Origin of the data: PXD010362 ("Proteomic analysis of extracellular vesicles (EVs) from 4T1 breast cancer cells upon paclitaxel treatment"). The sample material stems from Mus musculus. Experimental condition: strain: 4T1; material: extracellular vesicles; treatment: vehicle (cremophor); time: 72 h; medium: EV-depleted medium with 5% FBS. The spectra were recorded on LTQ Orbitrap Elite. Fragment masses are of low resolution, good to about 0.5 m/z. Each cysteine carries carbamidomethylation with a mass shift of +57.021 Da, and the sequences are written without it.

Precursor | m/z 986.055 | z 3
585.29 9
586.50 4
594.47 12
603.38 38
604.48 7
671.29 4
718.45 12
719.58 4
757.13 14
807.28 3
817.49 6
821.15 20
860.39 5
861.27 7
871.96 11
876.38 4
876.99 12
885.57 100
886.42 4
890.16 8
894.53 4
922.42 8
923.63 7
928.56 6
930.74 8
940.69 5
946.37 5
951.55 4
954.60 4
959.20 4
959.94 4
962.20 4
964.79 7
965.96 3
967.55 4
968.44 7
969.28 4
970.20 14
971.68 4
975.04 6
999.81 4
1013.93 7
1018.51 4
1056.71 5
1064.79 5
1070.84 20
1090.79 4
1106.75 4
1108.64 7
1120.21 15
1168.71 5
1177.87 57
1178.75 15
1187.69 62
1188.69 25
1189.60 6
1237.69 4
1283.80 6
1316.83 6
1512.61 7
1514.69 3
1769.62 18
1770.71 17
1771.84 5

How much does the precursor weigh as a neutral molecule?
The value is 2955.143 Da, the product of (m/z − 1.00728) and 3.

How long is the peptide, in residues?
The peptide has 24 residues.

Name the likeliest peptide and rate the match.
[Ammonia-loss]-CTCHEGGHWECDQEPCLVDPDMIK, 0.99

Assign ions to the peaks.
603.38 (y5), 718.45 (y6 +D), 817.49 (y7 +V), 930.74 (y8 +L), 1187.69 (y10 +PC), 594.47 (y10^2), 1316.83 (y11 +E), 860.39 (y14^2 +CDQ), 671.29 (b5), 922.42 (b8 +GGH), 1512.61 (b12), 757.13 (b12^2), 821.15 (b13^2 +Q), 1769.62 (b14 +E), 885.57 (b14^2), 1013.93 (b16^2 +PC), 1070.84 (b17^2 +L), 1120.21 (b18^2 +V), 1177.87 (b19^2 +D), 1283.80 (b21^2 +PD), 876.38 (b14-18^2), 604.48 (y5 isotope), 719.58 (y6 isotope), 1188.69 (y10 isotope), 1770.71 (b14 isotope)

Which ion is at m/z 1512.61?
m/z 1512.61 is labelled b12, which refers to the first 12 residues (CTCHEGGHWECD), charge 1+.